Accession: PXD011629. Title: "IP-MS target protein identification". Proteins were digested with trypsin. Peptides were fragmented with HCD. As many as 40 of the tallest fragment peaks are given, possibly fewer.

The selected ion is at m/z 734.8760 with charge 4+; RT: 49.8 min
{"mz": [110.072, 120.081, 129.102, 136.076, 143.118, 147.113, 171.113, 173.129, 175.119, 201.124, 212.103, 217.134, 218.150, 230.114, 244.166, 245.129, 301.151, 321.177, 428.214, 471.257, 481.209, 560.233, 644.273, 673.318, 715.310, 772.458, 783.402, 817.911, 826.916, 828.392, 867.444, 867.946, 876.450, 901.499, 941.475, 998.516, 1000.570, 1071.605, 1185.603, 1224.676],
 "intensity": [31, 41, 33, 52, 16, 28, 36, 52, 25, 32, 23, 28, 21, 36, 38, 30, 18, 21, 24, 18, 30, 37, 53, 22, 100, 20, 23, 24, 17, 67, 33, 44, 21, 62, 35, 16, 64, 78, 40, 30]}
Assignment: NNHGHIVTVASAAGHVSVPFLLAYC[+57.0215]SSK - 0.90
Modifications: carbamidomethylation on C25 | Chemical formula: C130H202N38O38S | Theoretical neutral mass: 2935.4763 Da | Share of listed intensity explained: 75% | Backbone bonds with an ion: 12 of 27 | Protein: Estradiol 17-beta-dehydrogenase 11 (HSD17B11, Q8NBQ5)
Identified fragments: imm(H) at 110.072, imm(F) at 120.081, y1-H2O at 129.102, imm(Y) at 136.076, internal VA-CO at 143.118, y1 at 147.113, internal VA at 171.113, internal VT-CO at 173.129, internal VT at 201.124, internal ASA-H2O at 212.103, internal PF-CO at 217.134, internal ASA at 230.114, internal PF at 245.129, internal ASAA at 301.151, y3 at 321.177, b8-H2O++ at 428.214, y4 at 481.209, b5 at 560.233, y5 at 644.273, b6 at 673.318, y6 at 715.310, b16++ at 783.402, b17-H2O++ at 817.911, b17++ at 826.916, y7 at 828.392, b18-H2O++ at 867.444, b18-NH3++ at 867.946, b18++ at 876.450, y8 at 941.475, b20++ at 998.516, y10 at 1185.603